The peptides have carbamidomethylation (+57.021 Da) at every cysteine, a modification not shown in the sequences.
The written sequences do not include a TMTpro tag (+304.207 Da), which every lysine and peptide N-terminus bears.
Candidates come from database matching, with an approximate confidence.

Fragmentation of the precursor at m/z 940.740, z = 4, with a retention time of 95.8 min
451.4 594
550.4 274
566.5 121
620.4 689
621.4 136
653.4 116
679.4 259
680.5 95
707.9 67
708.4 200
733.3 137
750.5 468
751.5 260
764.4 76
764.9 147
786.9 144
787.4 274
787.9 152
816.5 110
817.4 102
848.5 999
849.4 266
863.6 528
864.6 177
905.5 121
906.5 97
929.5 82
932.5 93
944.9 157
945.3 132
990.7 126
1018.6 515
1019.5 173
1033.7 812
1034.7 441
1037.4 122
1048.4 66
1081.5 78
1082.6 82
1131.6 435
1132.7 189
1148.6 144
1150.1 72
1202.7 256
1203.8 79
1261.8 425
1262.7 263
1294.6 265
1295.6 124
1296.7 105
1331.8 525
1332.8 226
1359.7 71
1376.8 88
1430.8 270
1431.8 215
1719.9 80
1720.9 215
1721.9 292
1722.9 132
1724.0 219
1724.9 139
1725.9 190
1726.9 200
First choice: DRAEWADIDPVPQNDGPNPVVQIIYSDK (90%)
Molecular formula: C155[13C]14H261N39[15N]4O53; Matched intensity: 29%; Bonds covered: 10 of 27; Organism: Homo sapiens; Neutral mass: 3758.931 Da; Stretches of unproven order: D1-A6, P10-V11, P12-I23
Explained peaks: 451.4 (y1) | 566.5 (y2) | 653.4 (y3) | 816.5 (y4) | 929.5 (y5) | 1033.7 (b6) | 1148.6 (b7) | 1261.8 (b8) | 1376.8 (b9) | 787.4 (b11^2+) | 1037.4 (y16-H2O^2+) | 1131.6 (b7-NH3) | 1034.7 (b6 isotope) | 1132.7 (b7-NH3 isotope) | 1262.7 (b8 isotope)

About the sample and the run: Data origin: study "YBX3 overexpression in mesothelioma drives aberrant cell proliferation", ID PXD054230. The biological source of the sample is Homo sapiens. The study examines changes in RNA-binding proteins in malignant pleural mesothelioma using orthogonal organic phase separation (OOPS). Interfaces (RNA-bound proteins) and inputs (total proteome) of three patient-derived mesothelioma cell lines and healthy primary control cells grown under standard conditions were TMT-multiplexed and analysed, with each deposited result covering all cell lines. Proteins were proteolysed with trypsin. Mass spectrometer Orbitrap Fusion Lumos, fragmentation CID. MS2 resolution: low (0.5 m/z tolerance).